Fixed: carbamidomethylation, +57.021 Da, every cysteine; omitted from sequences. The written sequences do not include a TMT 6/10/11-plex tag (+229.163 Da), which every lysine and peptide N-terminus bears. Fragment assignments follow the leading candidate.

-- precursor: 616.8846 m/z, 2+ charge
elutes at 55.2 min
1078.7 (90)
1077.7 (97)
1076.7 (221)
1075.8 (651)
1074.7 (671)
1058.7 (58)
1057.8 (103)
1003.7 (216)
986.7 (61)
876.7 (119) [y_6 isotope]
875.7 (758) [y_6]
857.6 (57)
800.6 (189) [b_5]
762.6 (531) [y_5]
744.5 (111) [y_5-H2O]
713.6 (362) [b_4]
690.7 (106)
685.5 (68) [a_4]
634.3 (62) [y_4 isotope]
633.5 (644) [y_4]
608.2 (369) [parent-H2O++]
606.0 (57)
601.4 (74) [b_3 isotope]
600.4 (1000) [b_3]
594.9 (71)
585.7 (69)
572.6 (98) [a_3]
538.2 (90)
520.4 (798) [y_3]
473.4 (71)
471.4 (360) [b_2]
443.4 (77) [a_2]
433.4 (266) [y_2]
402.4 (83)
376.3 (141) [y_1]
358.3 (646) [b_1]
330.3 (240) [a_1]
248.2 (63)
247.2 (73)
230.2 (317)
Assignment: QLEISGK
Match confidence: confident
Also possible: none
Mods: only the fixed ones; Elemental formula: C49[13C]8H99N11[15N]2O16; Monoisotopic mass: 1231.7542 Da; Bonds covered: 6 of 6; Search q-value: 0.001; Residues whose order the peaks leave open: none

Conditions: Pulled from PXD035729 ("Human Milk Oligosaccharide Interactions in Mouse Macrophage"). The specimen is from Mus musculus. Recorded for this sample: strain: RAW 264.7; material: macrophage cells; extract: streptavidin enrichment of probe-crosslinked proteins. Cleaved with trypsin. Fragmentation = CID. The fragment scans are low resolution (about ±0.5 m/z).